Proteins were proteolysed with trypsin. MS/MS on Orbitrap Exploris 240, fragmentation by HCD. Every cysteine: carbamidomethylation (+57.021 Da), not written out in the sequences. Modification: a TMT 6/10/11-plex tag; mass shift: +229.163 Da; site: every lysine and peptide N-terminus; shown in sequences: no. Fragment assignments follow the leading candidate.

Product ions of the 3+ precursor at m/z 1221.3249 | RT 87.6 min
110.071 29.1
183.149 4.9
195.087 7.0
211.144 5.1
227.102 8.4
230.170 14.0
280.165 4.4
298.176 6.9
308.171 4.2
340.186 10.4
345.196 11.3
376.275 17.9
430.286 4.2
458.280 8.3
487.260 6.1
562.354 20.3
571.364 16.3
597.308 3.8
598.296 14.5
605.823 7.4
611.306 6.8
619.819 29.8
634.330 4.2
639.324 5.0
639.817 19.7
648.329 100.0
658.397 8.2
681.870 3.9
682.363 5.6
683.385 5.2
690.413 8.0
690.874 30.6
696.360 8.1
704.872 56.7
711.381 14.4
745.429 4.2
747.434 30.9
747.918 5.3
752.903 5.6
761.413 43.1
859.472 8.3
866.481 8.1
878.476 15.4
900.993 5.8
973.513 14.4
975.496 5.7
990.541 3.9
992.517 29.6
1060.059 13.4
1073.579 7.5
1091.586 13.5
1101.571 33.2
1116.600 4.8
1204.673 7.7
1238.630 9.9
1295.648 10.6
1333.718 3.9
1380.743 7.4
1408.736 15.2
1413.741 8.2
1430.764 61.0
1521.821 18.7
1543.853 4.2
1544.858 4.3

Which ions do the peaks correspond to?
376.275 y(1) +K; 562.354 y(2) +W; 690.413 y(3) +Q; 747.434 y(4) +G; 878.476 y(5) +M; 992.517 y(6) +N; 1091.586 y(7) +V; 1204.673 y(8) +L; 1333.718 y(9) +E; 1430.764 y(10) +P; 1543.853 y(11) +I; 345.196 b(1) +D; 458.280 b(2) +I; 571.364 b(3) +L; 658.397 b(4) +S; 745.429 b(5) +S; 859.472 b(6) +N; 973.513 b(7) +N; 1101.571 b(8) +Q; 1238.630 b(9) +H; 619.819 b(9)²⁺; 1295.648 b(10) +G; 648.329 b(10)²⁺; 1408.736 b(11) +I; 704.872 b(11)²⁺; 1521.821 b(12) +L; 761.413 b(12)²⁺; 866.481 b(14)²⁺ +PL; 1060.059 b(17)²⁺ +SWN; 1116.600 b(18)²⁺ +I; 975.496 y(6)-NH3; 1413.741 y(10)-NH3; 611.306 b(9)-NH3²⁺; 639.324 b(10)-H2O²⁺; 639.817 b(10)-NH3²⁺; 696.360 b(11)-NH3²⁺; 752.903 b(12)-NH3²⁺; 900.993 b(15)-H2O²⁺; 430.286 a(2); 1073.579 a(8); 1380.743 a(11); 183.149 int(LP-CO); 195.087 int(HG); 211.144 int(LP); 227.102 int(PE); 280.165 int(PLS-H2O); 298.176 int(PLS); 308.171 int(HGI); 340.186 int(IPE); 598.296 int(PLSWN); 711.381 int(PLSWNI); 110.071 imm. H; 230.170 tag ion; 1544.858 y(11) M+1

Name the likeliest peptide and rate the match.
DILSSNNQHGILPLSWNIPELVNMGQWK
Conf.: 99%

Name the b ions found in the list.
b1, b2, b3, b4, b5, b6, b7, b8, b9, b10, b11, b12, b14, b17 and b18.

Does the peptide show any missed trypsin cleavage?
It has none.

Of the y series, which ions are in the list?
y1, y2, y3, y4, y5, y6, y7, y8, y9, y10 and y11.